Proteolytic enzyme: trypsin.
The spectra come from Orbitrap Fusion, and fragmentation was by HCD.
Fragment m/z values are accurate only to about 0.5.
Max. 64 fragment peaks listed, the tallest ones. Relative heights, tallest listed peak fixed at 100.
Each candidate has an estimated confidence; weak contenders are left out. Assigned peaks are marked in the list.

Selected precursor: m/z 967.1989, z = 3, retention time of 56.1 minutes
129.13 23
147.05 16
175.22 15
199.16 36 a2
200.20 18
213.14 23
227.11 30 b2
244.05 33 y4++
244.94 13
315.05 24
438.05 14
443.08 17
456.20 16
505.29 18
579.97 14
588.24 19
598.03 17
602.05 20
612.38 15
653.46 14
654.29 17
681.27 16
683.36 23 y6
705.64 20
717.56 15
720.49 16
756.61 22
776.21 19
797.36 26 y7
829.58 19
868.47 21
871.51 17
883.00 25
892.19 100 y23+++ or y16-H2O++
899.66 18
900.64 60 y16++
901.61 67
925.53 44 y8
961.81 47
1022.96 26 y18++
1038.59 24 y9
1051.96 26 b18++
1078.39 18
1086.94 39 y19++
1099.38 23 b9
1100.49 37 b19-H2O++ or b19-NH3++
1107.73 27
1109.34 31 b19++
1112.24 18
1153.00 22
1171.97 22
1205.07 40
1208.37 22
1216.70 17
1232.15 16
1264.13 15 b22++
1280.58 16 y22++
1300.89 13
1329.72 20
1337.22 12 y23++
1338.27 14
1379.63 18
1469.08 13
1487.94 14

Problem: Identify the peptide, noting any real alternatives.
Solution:
* LILEQMQKDPQALSEHLKNPVIAQR - firm

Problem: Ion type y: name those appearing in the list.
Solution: y4, y6, y7, y8, y9, y16, y18, y19, y22 and y23.

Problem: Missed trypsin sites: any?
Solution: 2; cleavage was missed after K8 and K18.

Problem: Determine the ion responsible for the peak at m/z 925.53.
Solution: What appears at m/z 925.53 is y8, namely the last 8 residues (KNPVIAQR), charge 1+.

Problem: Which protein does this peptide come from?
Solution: Stress-induced-phosphoprotein 1 (XELAEV_18024227mg, A0A974CXC8), residues 507 to 531 (shared; other genes: 1).